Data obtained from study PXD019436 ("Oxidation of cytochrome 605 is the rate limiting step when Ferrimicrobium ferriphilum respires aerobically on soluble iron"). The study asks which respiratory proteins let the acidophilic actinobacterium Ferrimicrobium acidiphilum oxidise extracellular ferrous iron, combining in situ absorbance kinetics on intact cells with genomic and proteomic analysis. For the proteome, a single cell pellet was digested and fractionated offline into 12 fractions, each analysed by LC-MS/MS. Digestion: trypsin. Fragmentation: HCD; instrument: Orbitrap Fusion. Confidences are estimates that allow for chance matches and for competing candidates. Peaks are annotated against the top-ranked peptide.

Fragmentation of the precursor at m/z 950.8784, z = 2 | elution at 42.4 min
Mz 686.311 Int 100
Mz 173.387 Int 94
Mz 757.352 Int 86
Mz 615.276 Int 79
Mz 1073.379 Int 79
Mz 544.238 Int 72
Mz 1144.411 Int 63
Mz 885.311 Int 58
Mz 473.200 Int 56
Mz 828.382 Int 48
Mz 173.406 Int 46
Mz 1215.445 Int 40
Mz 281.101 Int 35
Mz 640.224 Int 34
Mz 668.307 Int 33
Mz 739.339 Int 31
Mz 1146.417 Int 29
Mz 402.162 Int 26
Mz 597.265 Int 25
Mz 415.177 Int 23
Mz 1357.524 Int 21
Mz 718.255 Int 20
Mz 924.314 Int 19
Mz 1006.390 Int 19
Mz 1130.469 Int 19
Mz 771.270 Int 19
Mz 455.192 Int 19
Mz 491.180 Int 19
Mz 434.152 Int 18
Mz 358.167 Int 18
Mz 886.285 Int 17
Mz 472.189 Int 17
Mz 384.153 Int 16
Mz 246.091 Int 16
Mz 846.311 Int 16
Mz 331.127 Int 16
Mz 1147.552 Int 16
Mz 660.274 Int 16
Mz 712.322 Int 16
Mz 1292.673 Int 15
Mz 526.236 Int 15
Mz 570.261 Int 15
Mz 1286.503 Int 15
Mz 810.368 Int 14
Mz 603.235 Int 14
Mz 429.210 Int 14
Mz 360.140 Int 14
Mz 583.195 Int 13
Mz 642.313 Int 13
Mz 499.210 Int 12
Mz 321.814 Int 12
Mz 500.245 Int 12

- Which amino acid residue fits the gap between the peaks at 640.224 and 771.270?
  Between the peaks lies a gap of 131.046, matching methionine (M), for which the residue mass is 131.040.

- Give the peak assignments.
  281.101 y2 +MM
583.195 y6
640.224 y7 +G
771.270 y8 +M
885.311 y10 +GG
1073.379 y12 +GM
1144.411 y13 +A
1215.445 y14 +A
1286.503 y15 +A
1357.524 y16 +A
331.127 b4
402.162 b5 +A
473.200 b6 +A
544.238 b7 +A
615.276 b8 +A
686.311 b9 +A
757.352 b10 +A
828.382 b11 +A
384.153 b5-18
455.192 b6-18
526.236 b7-18
597.265 b8-18
668.307 b9-18
739.339 b10-18
810.368 b11-18
246.091 int. GMG

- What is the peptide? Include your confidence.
  DSGAAAAAAAAGMGGMGGMGGMM
Confidence: 99%
Runners-up: none

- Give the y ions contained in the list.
  y2, y6, y7, y8, y10, y12, y13, y14, y15 and y16.

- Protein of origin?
  Chaperonin GroEL (groEL2, A0A0D8FX83), residues 528 to 550.